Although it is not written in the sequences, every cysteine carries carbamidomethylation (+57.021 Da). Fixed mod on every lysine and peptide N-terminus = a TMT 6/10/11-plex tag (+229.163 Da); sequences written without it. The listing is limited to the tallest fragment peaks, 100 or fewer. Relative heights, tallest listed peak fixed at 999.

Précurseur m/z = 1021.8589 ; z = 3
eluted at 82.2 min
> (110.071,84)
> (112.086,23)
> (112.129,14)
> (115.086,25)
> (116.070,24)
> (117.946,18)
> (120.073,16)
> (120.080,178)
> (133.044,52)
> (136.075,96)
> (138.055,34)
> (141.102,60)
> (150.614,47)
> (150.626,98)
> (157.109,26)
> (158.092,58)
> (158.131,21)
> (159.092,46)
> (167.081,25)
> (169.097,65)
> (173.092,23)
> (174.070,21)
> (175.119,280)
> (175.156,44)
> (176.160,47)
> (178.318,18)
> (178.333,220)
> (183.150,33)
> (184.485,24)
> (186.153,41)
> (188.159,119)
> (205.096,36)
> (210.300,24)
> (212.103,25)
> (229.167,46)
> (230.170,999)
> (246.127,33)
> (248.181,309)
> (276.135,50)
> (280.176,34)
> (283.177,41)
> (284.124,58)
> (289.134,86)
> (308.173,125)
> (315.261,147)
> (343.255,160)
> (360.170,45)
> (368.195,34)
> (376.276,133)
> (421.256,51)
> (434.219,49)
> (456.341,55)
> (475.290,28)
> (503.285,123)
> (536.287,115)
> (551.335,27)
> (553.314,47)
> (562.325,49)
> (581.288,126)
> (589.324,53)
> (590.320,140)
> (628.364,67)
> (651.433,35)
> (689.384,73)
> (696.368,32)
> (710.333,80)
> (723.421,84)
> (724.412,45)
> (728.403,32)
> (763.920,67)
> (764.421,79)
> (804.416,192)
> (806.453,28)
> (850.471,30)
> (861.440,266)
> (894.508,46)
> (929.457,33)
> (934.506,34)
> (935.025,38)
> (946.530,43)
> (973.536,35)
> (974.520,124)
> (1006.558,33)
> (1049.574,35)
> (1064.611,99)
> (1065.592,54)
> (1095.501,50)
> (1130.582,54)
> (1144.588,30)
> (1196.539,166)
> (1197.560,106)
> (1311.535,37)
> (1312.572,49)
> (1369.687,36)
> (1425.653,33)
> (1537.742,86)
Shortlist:
#1 ICSVDGIPARLDILDTAGQEEFGAMR (secure)
Mods: only the fixed ones
Elemental formula: C128[13C]4H216N35[15N]O43S2
Theoretical neutral mass: 3062.5368 Da
Explained intensity: 53%
Bonds covered: 14 of 25
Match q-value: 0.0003
Source protein: Ras-related protein R-Ras (RRAS, P10301)
Taxon: Homo sapiens
Precursor neutral mass: 3062.555 Da
Peak identities:
immonium R-NH3	112.086
immonium F	120.080
immonium C(cam)	133.044
y1-H2O	157.109
y1-NH3	158.092
y1	175.119
whole tag	230.170
internal-FGA	276.135
y2-NH3	289.134
a1	315.261
b1	343.255
y3-NH3	360.170
y4	434.219
a2	475.290
b2	503.285
internal-PARLD	553.314
a3	562.325
y5	581.288
b3	590.320
b4	689.384
y6	710.333
b12^2	763.920
b12^2 M+1	764.421
b5	804.416
b6	861.440
b15^2	934.506
a7	946.530
b7	974.520
y10	1095.501
y21^2	1130.582
y11	1196.539
y14	1537.742

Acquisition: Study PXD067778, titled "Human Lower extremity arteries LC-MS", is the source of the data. The biological material was derived from Homo sapiens. The sample: material: lower extremity artery. Protein cleavage by trypsin. The measurements used TripleTOF 5600 as the mass spectrometer and HCD for fragmentation.